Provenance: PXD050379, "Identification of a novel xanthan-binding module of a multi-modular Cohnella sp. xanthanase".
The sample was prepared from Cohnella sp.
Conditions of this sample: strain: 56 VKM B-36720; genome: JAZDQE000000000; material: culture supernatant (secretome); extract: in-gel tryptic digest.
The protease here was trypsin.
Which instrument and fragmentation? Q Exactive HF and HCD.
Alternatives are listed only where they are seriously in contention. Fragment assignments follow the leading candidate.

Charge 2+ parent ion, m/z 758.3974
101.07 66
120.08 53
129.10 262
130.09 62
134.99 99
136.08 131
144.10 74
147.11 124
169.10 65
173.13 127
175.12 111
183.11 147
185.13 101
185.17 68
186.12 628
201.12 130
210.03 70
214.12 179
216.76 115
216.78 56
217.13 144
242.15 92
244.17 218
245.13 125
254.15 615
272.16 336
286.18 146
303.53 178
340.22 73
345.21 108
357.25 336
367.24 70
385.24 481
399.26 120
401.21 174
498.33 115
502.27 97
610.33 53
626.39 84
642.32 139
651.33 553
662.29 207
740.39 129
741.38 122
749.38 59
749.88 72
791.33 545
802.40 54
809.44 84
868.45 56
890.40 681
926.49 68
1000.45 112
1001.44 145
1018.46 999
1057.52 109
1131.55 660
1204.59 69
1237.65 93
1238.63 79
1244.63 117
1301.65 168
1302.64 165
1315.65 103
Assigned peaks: 175.12 is y1 +R, 401.21 is y3 +PE, 502.27 is y4 +T, 662.29 is y5 +C[Carbamidomethyl], 791.33 is y6 +E, 890.40 is y7 +V, 1018.46 is y8 +Q, 1131.55 is y9 +I, 1244.63 is y10 +L, 1315.65 is y11 +A, 201.12 is b2 +VT, 272.16 is b3 +A, 385.24 is b4 +L, 498.33 is b5 +I, 626.39 is b6 +Q, 1000.45 is y8-H2O, 1001.44 is y8-NH3, 183.11 is b2-H2O, 254.15 is b3-H2O, 367.24 is b4-H2O, 173.13 is a2, 244.17 is a3, 357.25 is a4, 749.88 is prec-NH3 2+, 185.13 is internal AL, 242.15 is internal IQ, 286.18 is internal TAL, 399.26 is internal TALI, 101.07 is immonium Q
Peptide call: VTALIQVEC[Carbamidomethyl]TPER (0.99)
Modified residues: carbamidomethylation on C9 | Theoretical neutral mass: 1514.7763 Da | Precursor mass error: +2.6 ppm | Intensity explained: 61% | Cleavages seen: 10 of 12 | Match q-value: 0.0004 | Residues the ladder does not order: V1-T2, P11-E12